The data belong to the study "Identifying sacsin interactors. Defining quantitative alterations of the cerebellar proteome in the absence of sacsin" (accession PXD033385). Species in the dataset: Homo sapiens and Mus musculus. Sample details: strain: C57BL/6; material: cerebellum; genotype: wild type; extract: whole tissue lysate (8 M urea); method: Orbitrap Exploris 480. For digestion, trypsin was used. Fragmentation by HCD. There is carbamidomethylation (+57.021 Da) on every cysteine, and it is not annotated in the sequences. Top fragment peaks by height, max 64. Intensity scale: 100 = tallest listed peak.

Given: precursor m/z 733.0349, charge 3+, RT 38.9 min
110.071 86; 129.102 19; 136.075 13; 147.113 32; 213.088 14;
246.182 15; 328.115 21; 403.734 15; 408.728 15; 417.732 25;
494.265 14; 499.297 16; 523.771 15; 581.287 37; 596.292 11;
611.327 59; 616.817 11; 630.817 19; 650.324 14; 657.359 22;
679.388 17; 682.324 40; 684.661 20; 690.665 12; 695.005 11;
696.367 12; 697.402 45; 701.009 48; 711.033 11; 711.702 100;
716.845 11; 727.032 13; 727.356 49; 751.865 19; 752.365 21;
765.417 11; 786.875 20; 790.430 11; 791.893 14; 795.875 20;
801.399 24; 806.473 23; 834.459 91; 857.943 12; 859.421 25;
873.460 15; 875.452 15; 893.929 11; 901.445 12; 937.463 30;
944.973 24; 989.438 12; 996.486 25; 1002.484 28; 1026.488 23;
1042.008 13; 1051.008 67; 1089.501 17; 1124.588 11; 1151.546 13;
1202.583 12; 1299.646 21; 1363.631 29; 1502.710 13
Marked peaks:
147.11	y1+
246.18	y2+
494.27	y4+
765.42	y7+
937.46	y9+
1151.55	y11+
1363.63	y13+
682.32	y13++
499.30	b5+
697.40	b7+
834.46	b8+
417.73	b8++
523.77	b10++
581.29	b11++
630.82	b12++
716.85	b14++
752.37	b15++
795.88	b16++
129.10	y1-H2O+
1202.58	y12-CH4SO+
679.39	b7-H2O+
408.73	b8-H2O++
1299.65	b13-H2O+
650.32	b13-H2O++
786.88	b16-H2O++
893.93	b18-H2O++
711.70	p-CH4SO+++
727.03	p-H2O+++
727.36	p-NH3+++
213.09	internal PD
328.12	internal PDD
110.07	Imm-H
Plausible peptides:
* GRVSVPTHPDDVGDASLTM[Oxidation]VK - very high, 99%
Modified residues: oxidation on M19
Precursor mass error: -0.7 ppm
Intensity explained: 58%
Cleavages seen: 12 of 20
From protein: Versican core protein (Vcan, Q62059)
Neutral mass: 2196.083 Da